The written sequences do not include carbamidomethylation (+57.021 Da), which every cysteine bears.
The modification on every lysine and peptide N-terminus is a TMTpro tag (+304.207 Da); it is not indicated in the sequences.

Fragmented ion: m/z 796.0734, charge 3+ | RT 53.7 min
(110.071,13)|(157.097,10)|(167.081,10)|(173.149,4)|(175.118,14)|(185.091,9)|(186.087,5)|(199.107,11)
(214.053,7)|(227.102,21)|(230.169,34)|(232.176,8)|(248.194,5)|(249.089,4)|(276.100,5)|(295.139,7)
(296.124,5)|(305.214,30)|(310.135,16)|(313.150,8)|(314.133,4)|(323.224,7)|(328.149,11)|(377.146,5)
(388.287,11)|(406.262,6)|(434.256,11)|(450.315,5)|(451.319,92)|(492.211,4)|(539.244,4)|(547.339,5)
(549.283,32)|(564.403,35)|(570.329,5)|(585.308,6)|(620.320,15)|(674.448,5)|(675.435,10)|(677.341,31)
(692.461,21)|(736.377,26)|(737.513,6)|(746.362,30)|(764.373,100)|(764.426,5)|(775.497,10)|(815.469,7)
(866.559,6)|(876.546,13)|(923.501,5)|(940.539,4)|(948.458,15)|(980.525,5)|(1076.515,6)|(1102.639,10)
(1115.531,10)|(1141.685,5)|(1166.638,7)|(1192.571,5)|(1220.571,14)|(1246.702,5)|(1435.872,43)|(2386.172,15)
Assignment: EDAGSPSQGSPETM[Oxidation]QLK (very strong, 99%)
Formula: C87[13C]14H166N22[15N]4O37S
Calculated mass: 2385.1979 Da
Intensity explained: 73%
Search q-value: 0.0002
From protein: Y+L amino acid transporter 2 (Slc7a6, Q8BGK6)
Position in protein: 26-42
Organism: Mus musculus
Measured neutral mass: 2385.198 Da
Order taken from the database: P6-S7, G9-S10, P11-E12, T13-M14
Fragment matches: 157.10 is SP-CO internal, 167.08 is SP-H2O internal, 185.09 is SP internal, 186.09 is QG internal, 199.11 is PE-CO internal, 227.10 is PE internal, 249.09 is TM[Oxidation] internal, 276.10 is M[Oxidation]Q internal, 295.14 is PSQ-H2O internal, 296.12 is SPE-H2O internal, 305.21 is cleaved tag, 313.15 is PSQ internal, 314.13 is SPE internal, 328.15 is PET internal, 377.15 is TM[Oxidation]Q internal, 406.26 is a1, 434.26 is b1, 451.32 is y1, 549.28 is b2, 564.40 is y2, 620.32 is b3, 674.45 is y3-H2O, 675.44 is y3-NH3, 677.34 is b4, 692.46 is y3, 736.38 is a5, 746.36 is b5-H2O, 764.37 is b5, 775.50 is y4-CH4SO, 876.55 is y5-CH4SO, 940.54 is y5, 948.46 is b7, 1076.52 is b8, 1102.64 is y7-CH4SO, 1115.53 is b9-H2O, 1166.64 is y7, 1192.57 is a10, 1220.57 is b10, 1246.70 is y9-CH4SO

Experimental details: Species: Mus musculus. Experimental condition: material: chondrocytes; extract: total protein (unenriched); fraction: 03. Digestion was done with trypsin. The mass spectrometer was Orbitrap Fusion Lumos.